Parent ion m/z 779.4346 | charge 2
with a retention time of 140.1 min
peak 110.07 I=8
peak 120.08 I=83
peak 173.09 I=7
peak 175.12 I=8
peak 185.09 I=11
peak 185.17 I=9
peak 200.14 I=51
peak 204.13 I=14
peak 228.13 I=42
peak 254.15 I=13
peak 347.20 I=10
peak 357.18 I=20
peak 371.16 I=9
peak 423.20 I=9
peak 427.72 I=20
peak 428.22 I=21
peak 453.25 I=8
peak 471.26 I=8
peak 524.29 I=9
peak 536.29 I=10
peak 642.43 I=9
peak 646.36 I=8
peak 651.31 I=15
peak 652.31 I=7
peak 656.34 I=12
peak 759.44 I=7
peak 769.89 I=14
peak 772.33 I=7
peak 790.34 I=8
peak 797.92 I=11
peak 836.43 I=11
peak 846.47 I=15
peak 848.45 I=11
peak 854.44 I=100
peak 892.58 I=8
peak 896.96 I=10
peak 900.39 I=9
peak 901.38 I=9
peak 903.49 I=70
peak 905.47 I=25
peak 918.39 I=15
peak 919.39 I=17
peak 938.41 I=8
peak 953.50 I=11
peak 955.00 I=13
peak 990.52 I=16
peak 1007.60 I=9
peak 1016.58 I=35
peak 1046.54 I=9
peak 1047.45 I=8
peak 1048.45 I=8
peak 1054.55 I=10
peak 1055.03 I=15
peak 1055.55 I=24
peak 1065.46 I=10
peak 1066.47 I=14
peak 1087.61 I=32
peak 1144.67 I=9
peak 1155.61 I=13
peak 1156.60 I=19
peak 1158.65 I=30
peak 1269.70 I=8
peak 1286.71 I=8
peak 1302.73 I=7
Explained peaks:
y1 +R	175.12
y3 +TA	347.20
y6 +ALD	646.36
y7 +L	759.44
y8 +S	846.47
y9 +G	903.49
y10 +I	1016.58
y11 +A	1087.61
y12 +A	1158.65
y13 +Q	1286.71
b2 +AT	173.09
b5 +VQA	471.26
y13-NH3	1269.70
b3-H2O	254.15
b5-H2O	453.25
b6-H2O	524.29
Sequences that fit:
- ATVQAAIGSLALDTAR: 0.99
PTMs: none
Molecular formula: C66H116N20O23
Theoretical neutral mass: 1556.8522 Da
Mass error: +1.6 ppm
Matched intensity: 26%
Cleavages seen: 11 of 15
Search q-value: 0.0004
Source protein: Solute carrier family 9 member B2 (SLC9B2, A0A8V0YS03)
Observed mass: 1556.855 Da
Order not fixed by the main ion series: A1-T2, A11-D13, T14-A15

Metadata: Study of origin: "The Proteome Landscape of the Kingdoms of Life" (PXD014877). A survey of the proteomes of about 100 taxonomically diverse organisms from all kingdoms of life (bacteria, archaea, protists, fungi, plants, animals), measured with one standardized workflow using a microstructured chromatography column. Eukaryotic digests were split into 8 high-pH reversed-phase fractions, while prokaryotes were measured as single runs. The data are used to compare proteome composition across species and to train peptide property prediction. Experimental condition: organism: Gallus gallus; fraction: high-pH fraction 7. Enzymatic digestion was performed using trypsin. Instrument: Q Exactive; fragmentation: HCD.